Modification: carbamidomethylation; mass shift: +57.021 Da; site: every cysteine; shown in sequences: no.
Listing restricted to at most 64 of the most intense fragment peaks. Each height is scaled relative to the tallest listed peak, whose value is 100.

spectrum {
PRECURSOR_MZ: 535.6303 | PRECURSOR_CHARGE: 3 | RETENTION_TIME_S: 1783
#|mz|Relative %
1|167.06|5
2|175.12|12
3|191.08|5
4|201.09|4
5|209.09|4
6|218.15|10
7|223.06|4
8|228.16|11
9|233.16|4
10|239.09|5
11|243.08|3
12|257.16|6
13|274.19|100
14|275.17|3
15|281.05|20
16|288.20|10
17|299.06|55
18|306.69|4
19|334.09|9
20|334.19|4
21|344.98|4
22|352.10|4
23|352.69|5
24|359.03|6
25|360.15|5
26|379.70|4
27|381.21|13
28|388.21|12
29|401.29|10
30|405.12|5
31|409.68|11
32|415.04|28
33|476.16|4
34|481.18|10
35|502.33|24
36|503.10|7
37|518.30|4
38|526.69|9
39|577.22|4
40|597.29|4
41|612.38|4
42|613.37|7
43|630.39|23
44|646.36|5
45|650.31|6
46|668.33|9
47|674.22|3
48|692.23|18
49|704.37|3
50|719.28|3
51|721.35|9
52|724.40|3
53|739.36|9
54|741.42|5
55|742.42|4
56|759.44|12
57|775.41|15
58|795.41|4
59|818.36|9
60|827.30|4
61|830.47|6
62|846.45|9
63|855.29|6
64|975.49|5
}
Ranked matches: {"APVHLQEAEQTIIR": "very strong, 99%"}
Mods: none
Molecular formula: C70H117N21O22
Calculated monoisotopic mass: 1603.8682 Da
Matched intensity: 29%
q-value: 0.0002
Source protein: tryptase (A0A3Q2HEL3)
Measured neutral mass: 1603.869 Da
Marked peaks: y1 175.12; y2 288.20; y5-H2O 2+ 306.69; PVH internal 334.19; b7-NH3 2+ 379.70; b7 2+ 388.21; y3 401.29; y4 502.33; b5 518.30; y5-H2O 612.38; y5-NH3 613.37; y5 630.39; b6 646.36; PVHLQE internal 704.37; y6-H2O 741.42; y6-NH3 742.42; y6 759.44; b7 775.41; y7 830.47; b8 846.45; b9 975.49

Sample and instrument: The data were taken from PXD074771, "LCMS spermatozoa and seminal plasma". Material from Equus caballus was analysed. The sample: material: spermatozoa (semen pellet). The peptides come from proteins digested with trypsin. Instrument = Q Exactive HF; fragmentation = HCD.